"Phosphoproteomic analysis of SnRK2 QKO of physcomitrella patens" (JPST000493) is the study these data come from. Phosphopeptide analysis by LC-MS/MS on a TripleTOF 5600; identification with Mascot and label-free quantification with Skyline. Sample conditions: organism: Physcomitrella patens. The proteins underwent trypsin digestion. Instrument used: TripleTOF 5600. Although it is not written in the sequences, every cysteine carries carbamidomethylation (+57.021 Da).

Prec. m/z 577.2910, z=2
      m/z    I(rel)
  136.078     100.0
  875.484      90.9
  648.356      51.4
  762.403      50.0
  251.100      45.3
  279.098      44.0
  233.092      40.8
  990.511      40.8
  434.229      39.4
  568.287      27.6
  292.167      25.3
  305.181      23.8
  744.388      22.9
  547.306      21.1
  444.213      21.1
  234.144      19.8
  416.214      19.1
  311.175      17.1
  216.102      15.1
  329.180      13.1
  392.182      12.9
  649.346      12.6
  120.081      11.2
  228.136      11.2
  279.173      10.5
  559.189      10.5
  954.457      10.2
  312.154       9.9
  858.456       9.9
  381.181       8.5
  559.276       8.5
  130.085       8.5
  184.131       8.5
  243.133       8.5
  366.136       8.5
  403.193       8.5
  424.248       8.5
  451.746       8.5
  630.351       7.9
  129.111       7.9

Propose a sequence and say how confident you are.
  YDLNTIEASK	99%

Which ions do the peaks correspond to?
234.144 y2
305.181 y3
434.229 y4
547.306 y5
648.356 y6
762.403 y7
875.484 y8
990.511 y9
279.098 b2
392.182 b3
130.085 y1-NH3
416.214 y4-H2O
630.351 y6-H2O
744.388 y7-H2O
858.456 y8-NH3
251.100 a2
568.287 precursor-H2O++
228.136 internal LN
243.133 internal IE
329.180 internal LNT
136.078 imm. Y

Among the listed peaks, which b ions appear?
b2 and b3.

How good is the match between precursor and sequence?
The deviation from the calculated m/z of 577.2904 is +1.0 ppm.

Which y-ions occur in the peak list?
y2, y3, y4, y5, y6, y7, y8 and y9.

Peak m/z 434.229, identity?
The annotation at m/z 434.229 is y4, which stands for the last 4 residues (EASK), charge 1+.